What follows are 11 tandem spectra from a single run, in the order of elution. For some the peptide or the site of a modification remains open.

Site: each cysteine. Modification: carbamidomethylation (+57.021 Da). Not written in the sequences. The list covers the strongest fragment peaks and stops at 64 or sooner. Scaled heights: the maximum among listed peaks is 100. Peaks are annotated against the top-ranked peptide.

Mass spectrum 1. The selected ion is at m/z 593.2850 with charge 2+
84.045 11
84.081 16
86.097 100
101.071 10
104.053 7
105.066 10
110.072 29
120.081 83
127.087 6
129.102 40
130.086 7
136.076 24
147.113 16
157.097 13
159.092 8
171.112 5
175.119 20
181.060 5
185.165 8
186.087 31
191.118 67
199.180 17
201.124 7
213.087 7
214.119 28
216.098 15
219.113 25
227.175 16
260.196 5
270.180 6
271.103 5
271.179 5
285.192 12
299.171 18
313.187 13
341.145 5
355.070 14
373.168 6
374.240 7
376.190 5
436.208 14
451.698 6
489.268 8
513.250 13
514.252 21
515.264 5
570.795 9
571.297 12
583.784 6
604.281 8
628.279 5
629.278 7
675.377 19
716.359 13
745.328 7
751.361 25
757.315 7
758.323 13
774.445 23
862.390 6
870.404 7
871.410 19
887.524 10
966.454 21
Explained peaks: 84.045 -> imm(Q-NH3); 84.081 -> imm(K-NH3); 86.097 -> imm(L/I); 101.071 -> imm(Q); 120.081 -> imm(F); 129.102 -> y1-H2O; 130.086 -> y1-NH3; 147.113 -> y1; 191.118 -> a2; 219.113 -> b2; 260.196 -> y2; 374.240 -> y3; 489.268 -> y4; 751.361 -> y6; 862.390 -> y7-NH3; 966.454 -> y8
Peptide: AFSQFDDNLK with an M+1 precursor
Est. probability: 95%
Next best: none
Intensity explained: 44%
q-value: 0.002
Protein match: Phosphodiesterase (NEMVEDRAFT_v1g110219, A7S9Q1)
Residues whose order the peaks leave open: A1-F2, S3-Q4, F5-D6

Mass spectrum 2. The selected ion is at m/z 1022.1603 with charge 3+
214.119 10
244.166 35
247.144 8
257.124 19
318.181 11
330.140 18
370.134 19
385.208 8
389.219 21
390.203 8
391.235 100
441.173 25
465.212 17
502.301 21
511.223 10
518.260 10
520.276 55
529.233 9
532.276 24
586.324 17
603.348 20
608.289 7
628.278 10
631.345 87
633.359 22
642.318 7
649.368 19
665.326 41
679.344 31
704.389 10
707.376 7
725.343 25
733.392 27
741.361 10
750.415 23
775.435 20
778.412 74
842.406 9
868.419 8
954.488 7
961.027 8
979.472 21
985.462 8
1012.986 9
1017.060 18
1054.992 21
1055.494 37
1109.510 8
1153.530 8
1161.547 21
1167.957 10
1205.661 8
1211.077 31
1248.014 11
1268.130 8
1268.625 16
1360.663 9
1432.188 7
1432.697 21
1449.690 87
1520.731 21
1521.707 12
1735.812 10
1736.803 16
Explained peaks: 257.124 -> b3; 330.140 -> internal-QGSG; 441.173 -> b6-NH3; 465.212 -> y4; 511.223 -> b7-H2O; 529.233 -> b7; 608.289 -> internal-PLMEH; 628.278 -> y5; 642.318 -> b8; 725.343 -> y12^2+; 741.361 -> y6; 842.406 -> y7; 868.419 -> y15^2+; 954.488 -> b11; 979.472 -> y8; 1054.992 -> y19^2+; 1055.494 -> y19^2+ iso1; 1161.547 -> b24^2+; 1211.077 -> y22^2+; 1432.188 -> y28^2+; 1432.697 -> y28^2+ iso1; 1449.690 -> y12; 1520.731 -> y13; 1735.812 -> y15; 1736.803 -> y15 iso1
Peptide: AQGSGGAIVNVSSQASQAPLMEHTLYCASK with an M+2 precursor
Est. probability: 90%
Next best: none
Intensity explained: 36%
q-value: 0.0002
Protein match: L-xylulose reductase (NEMVEDRAFT_v1g114632, A7SDX1)
Residues whose order the peaks leave open: A1-Q2, S4-A7, V9-V11, S12-A15, S16-Q17, P19-E22, C27-K30

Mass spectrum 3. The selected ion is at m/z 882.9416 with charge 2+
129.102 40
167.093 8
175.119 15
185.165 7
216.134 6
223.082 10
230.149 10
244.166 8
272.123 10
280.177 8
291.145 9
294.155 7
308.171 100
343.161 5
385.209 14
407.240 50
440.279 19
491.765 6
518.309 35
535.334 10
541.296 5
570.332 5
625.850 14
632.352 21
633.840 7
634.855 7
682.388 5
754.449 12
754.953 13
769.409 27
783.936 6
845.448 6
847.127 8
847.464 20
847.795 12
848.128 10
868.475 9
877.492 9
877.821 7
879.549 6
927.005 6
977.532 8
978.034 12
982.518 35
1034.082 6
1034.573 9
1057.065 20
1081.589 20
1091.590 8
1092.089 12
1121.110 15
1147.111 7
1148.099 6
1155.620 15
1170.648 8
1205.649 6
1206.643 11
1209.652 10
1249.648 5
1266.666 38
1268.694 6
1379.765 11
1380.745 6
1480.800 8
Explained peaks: 129.102 -> y1-H2O; 185.165 -> a2; 244.166 -> y2; 385.209 -> b4
Peptide: IVGDIFQYTSQHMPK with an M+1 precursor
Est. probability: 45%
Next best: other, probability 55%

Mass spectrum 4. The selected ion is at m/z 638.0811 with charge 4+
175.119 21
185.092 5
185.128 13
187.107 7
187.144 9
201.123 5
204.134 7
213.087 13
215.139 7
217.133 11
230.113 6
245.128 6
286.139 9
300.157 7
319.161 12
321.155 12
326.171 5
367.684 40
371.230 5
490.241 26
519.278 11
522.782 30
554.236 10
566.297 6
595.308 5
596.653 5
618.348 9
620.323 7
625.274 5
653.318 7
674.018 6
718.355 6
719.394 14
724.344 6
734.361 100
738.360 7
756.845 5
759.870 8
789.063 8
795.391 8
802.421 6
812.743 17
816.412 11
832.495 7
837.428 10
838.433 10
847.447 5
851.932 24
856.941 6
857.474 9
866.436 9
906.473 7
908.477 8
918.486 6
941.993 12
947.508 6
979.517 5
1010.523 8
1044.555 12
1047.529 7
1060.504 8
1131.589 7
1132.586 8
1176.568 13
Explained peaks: 175.119 -> y1; 185.128 -> b2; 217.133 -> internal-PF-CO; 245.128 -> internal-PF; 286.139 -> internal-ADV; 300.157 -> b3; 319.161 -> y4^2+; 367.684 -> y5^2+; 371.230 -> internal-VLGT; 490.241 -> y3; 674.018 -> y17^3+; 734.361 -> y5; 738.360 -> b7; 789.063 -> y20^3+; 812.743 -> y21^3+; 816.412 -> b15^2+; 837.428 -> b8; 838.433 -> b8 iso1; 847.447 -> y6; 851.932 -> b16^2+; 856.941 -> y14^2+; 906.473 -> y15^2+; 908.477 -> b17^2+; 918.486 -> y7; 941.993 -> y16^2+; 1010.523 -> y17^2+; 1047.529 -> y8; 1176.568 -> y9
Peptide: IADVMHAVLGTHKEEAIPFWER
Est. probability: 99%
Next best: none
Intensity explained: 58%
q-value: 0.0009
Protein match: Importin-5 (NEMVEDRAFT_v1g235624, A7SKV7)
Residues whose order the peaks leave open: V4-M5, L9-K13, W20-E21

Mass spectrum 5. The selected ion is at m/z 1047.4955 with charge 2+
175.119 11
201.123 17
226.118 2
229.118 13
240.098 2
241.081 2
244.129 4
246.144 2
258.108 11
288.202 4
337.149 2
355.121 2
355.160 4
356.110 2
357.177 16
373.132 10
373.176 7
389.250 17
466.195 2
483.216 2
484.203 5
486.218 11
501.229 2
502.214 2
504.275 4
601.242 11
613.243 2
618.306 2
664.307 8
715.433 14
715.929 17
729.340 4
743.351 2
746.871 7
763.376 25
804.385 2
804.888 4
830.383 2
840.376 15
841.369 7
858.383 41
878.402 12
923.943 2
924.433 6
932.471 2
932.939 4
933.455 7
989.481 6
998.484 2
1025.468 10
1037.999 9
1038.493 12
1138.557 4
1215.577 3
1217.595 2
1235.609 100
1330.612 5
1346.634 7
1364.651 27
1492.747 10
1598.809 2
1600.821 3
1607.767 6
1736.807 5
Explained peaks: 175.119 -> y1; 201.123 -> a2; 229.118 -> b2; 240.098 -> internal-QE-H2O; 244.129 -> internal-DK; 258.108 -> internal-QE; 288.202 -> y2; 355.121 -> internal-QED-H2O; 357.177 -> b3; 373.132 -> internal-QED; 389.250 -> y3; 486.218 -> b4; 501.229 -> internal-QEDK; 502.214 -> internal-EDKE; 504.275 -> y4; 601.242 -> b5; 618.306 -> y10^2+; 664.307 -> y5; 729.340 -> b6; 746.871 -> y12^2+; 763.376 -> y6; 804.385 -> y13^2+; 804.888 -> y13^2+ iso1; 830.383 -> a7; 840.376 -> b7-H2O; 858.383 -> b7; 878.402 -> y7; 923.943 -> y15-H2O^2+; 924.433 -> y15-NH3^2+; 932.939 -> y15^2+; 989.481 -> y16^2+; 1025.468 -> y8; 1037.999 -> precursor-H2O^2+; 1038.493 -> precursor-NH3^2+; 1138.557 -> y9; 1215.577 -> b10; 1217.595 -> y10-H2O; 1235.609 -> y10; 1330.612 -> b11; 1346.634 -> y11-H2O; 1364.651 -> y11; 1492.747 -> y12; 1607.767 -> y13; 1736.807 -> y14
Peptide: DLQEDKEPLFDVCDTLR with an M+1 precursor
Est. probability: 99%
Next best: none
Intensity explained: 84%
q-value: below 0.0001
Protein match: Argininosuccinate lyase (NEMVEDRAFT_v1g172052, A7SM51)
Residues whose order the peaks leave open: none

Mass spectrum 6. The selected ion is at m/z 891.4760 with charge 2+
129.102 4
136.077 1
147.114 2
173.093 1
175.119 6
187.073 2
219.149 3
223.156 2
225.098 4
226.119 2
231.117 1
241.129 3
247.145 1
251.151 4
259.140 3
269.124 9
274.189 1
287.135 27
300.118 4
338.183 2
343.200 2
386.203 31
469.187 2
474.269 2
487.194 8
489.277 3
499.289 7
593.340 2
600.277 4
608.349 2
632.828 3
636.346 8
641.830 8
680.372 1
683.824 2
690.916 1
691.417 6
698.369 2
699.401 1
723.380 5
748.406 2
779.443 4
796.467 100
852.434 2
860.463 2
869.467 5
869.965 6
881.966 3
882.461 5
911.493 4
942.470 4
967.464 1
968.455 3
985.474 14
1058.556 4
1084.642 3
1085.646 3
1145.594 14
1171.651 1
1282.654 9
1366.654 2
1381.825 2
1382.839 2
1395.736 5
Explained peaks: 175.119 -> y1; 219.149 -> a2; 247.145 -> b2; 287.135 -> y2-NH3; 474.269 -> y4; 881.966 -> precursor-NH3^2+; 882.461 -> precursor-NH3^2+ iso1; 1084.642 -> y10; 1085.646 -> y10 iso1
Peptide: VFSTSSSPTSILVLGER with an M+2 precursor
Est. probability: 50%
Next best: other, probability 50%

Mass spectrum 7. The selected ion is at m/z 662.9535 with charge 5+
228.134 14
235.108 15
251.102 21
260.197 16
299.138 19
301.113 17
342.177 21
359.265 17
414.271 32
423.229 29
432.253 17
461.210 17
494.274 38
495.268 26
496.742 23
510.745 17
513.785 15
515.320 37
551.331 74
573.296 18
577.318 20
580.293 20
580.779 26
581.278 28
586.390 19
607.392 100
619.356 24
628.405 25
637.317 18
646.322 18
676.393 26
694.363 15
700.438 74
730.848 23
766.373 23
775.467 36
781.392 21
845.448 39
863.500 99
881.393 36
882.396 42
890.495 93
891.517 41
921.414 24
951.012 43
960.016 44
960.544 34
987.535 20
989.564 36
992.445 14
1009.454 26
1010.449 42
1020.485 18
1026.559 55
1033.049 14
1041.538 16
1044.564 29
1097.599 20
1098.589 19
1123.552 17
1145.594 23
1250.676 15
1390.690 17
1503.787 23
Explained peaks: 251.102 -> b2; 260.197 -> y2; 342.177 -> internal-NQV; 359.265 -> y3; 432.253 -> y7^2+; 461.210 -> b8^2+; 510.745 -> b9^2+; 513.785 -> y8^2+; 580.779 -> b11-H2O^2+; 581.278 -> b11-H2O^2+ iso1; 586.390 -> y5; 637.317 -> b12-H2O^2+; 646.322 -> b12^2+; 700.438 -> y6; 863.500 -> y7; 921.414 -> b8; 951.012 -> b18-H2O^2+; 960.016 -> b18^2+; 1020.485 -> b9; 1026.559 -> y8; 1033.049 -> b19-NH3^2+; 1041.538 -> b19^2+; 1097.599 -> y9; 1250.676 -> y22-NH3^2+; 1390.690 -> b13; 1503.787 -> b14
Peptide: SYGQRSNQVASLVISKLSYMAYYNNLVLK with an M+1 precursor
Est. probability: 99%
Next best: none
Intensity explained: 38%
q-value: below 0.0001
Protein match: Vitellogenin (NEMVEDRAFT_v1g205229, A7S177)
Residues whose order the peaks leave open: S1-Y2, G3-Q8, A10-L12, S15-S18, N25-L26, L28-K29

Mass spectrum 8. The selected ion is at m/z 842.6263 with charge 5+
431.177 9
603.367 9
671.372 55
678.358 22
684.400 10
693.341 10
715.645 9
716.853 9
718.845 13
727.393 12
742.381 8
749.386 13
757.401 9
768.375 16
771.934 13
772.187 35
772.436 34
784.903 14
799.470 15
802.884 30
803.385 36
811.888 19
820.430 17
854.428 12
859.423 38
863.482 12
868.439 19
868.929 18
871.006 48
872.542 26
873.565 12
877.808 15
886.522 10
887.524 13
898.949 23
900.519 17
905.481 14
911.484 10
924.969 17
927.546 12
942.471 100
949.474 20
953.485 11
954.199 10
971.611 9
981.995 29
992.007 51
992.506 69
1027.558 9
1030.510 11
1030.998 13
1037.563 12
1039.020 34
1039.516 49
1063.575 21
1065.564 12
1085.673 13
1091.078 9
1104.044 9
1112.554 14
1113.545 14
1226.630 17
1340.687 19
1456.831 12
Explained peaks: 431.177 -> internal-SIDD; 671.372 -> y6; 718.845 -> b14^2+; 727.393 -> y12^2+; 768.375 -> b15^2+; 784.903 -> y13^2+; 799.470 -> y7; 802.884 -> b16-H2O^2+; 803.385 -> b16-NH3^2+; 811.888 -> b16^2+; 859.423 -> b17-H2O^2+; 868.439 -> b17^2+; 898.949 -> y15^2+; 900.519 -> y8; 924.969 -> b18^2+; 942.471 -> y16^2+; 981.995 -> b19^2+; 992.007 -> y17^2+; 992.506 -> y17^2+ iso1; 1030.510 -> b20-NH3^2+; 1039.020 -> b20^2+; 1039.516 -> b20^2+ iso1; 1063.575 -> y9; 1104.044 -> b21-NH3^2+; 1112.554 -> b21^2+; 1113.545 -> y19-H2O^2+; 1226.630 -> y10; 1340.687 -> y11
Peptide: TAAQMAAFVGHHDVVSLINNFVSIDDLNYYTKPQGLEK with an M+3 precursor
Est. probability: 90%
Next best: none
Intensity explained: 59%
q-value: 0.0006
Protein match: MYND-type domain-containing protein (NEMVEDRAFT_v1g196111, A7RER7)
Residues whose order the peaks leave open: T1-V14, I24-D25, P33-K38

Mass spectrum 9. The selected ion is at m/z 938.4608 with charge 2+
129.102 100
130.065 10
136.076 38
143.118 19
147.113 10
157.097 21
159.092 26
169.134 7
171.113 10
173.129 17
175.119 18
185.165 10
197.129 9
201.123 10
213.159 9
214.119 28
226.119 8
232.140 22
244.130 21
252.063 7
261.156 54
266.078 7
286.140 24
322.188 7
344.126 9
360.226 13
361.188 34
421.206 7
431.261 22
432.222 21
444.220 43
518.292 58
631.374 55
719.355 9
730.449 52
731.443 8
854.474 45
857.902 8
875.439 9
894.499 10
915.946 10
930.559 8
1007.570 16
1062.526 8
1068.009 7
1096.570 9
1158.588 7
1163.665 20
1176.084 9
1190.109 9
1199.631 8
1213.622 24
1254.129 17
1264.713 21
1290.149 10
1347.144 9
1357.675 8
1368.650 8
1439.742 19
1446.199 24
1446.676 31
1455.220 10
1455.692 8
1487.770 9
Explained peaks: 175.119 -> y1; 214.119 -> b2; 232.140 -> y2; 361.188 -> b3; 432.222 -> b4; 444.220 -> y4; 854.474 -> y8; 1213.622 -> y11; 1357.675 -> y13
Peptide: [Carbamyl]-GIFASGSPFDPVTLPDGR
Est. probability: 85%
Next best: other, probability 15%
Intensity explained: 20%
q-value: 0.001
Protein match: Malic enzyme (NEMVEDRAFT_v1g173675, A7SRZ0)
Residues whose order the peaks leave open: G1-I2, G6-S7, P8-D10, P11-L14, P15-D16

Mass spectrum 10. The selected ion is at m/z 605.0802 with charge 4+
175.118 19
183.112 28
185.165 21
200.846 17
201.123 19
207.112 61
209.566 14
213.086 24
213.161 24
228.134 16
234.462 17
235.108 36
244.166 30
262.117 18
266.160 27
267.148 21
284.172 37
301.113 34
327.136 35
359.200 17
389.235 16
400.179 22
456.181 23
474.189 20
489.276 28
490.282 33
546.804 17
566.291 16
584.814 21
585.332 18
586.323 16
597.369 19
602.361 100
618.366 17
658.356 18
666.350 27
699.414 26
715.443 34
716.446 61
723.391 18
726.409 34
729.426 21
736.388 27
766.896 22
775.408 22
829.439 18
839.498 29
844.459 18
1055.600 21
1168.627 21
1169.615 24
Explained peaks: 266.160 -> y2-H2O; 267.148 -> y2-NH3; 284.172 -> y2; 301.113 -> b3; 400.179 -> b4; 584.814 -> y10^2+; 597.369 -> y5; 658.356 -> y11^2+; 666.350 -> b7-NH3; 726.409 -> y6; 736.388 -> b8-H2O; 766.896 -> y13-NH3^2+; 775.408 -> y13^2+; 839.498 -> y7; 1168.627 -> y10
Peptide: NGEVLLGALSFFNTNLETLVHK with an M+1 precursor
Est. probability: 90%
Next best: none
Intensity explained: 29%
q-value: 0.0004
Protein match: AH domain-containing protein (NEMVEDRAFT_v1g80242, A7RFY9)
Residues whose order the peaks leave open: N1-E3, L5-L9, S10-F11, N13-N15, T18-V20, H21-K22

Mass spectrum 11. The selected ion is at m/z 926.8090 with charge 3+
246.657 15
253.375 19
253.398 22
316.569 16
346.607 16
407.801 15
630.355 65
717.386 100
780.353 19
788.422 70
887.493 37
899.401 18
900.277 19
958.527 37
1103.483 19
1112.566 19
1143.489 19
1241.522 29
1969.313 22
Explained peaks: 630.355 -> y6; 717.386 -> y7; 788.422 -> y8; 887.493 -> y9; 958.527 -> y10
Peptide: ISMPDMVSLLFEVEDLAVASPATVSR with an M+1 precursor
Est. probability: 60%
Next best: other, probability 40%

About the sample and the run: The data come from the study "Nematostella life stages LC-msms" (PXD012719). Organism of origin: Nematostella vectensis. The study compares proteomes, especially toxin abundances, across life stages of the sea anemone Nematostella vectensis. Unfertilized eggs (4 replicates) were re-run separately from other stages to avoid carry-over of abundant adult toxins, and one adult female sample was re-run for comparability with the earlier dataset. Proteins were subjected to digestion with trypsin. Instrument = Q Exactive; fragmentation = HCD.